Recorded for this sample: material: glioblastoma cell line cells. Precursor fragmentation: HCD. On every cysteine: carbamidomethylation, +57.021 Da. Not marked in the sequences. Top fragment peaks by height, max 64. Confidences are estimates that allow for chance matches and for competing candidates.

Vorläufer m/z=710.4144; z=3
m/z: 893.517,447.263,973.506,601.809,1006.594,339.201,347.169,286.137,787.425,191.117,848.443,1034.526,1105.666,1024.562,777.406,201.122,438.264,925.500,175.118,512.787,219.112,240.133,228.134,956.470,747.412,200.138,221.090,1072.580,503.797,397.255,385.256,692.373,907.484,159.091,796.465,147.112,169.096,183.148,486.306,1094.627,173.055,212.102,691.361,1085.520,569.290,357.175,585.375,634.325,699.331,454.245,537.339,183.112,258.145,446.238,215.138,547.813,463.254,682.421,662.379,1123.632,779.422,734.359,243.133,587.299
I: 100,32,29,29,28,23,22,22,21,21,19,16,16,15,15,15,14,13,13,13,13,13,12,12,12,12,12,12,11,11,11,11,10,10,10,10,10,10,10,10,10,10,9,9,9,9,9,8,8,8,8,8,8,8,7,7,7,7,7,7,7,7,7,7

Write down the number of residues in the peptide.
A total of 19 residues.

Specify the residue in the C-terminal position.
It is lysine (K).

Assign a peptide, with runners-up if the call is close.
1. EKDITPLQVVLPNTALHLK [99%]

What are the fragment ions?
147.112 y1
200.138 QV-CO internal
212.102 PN internal
215.138 IT internal
228.134 QV internal
240.133 b2-H2O
258.145 b2
339.201 PLQ internal
397.255 y3
438.264 y8-H2O 2+
447.263 y8 2+
454.245 b8-H2O 2+
463.254 b8 2+
503.797 y9 2+
512.787 b9 2+
537.339 PLQVV internal
569.290 b5-H2O
587.299 b5
634.325 PNTALH internal
682.421 y6
779.422 b7-H2O
796.465 y7
893.517 y8
907.484 b8-H2O
925.500 b8
1006.594 y9
1024.562 b9
1105.666 y10
1123.632 b10

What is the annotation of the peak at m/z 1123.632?
m/z 1123.632 = b10; the first 10 residues (EKDITPLQVV), charge 1+.

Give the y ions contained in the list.
y1, y3, y6, y7, y8, y9 and y10.

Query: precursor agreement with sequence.
Calculated m/z 710.4158 implies an error of -2.0 ppm.

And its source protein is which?
Major vault protein (MVP, Q14764), residues 106 to 124.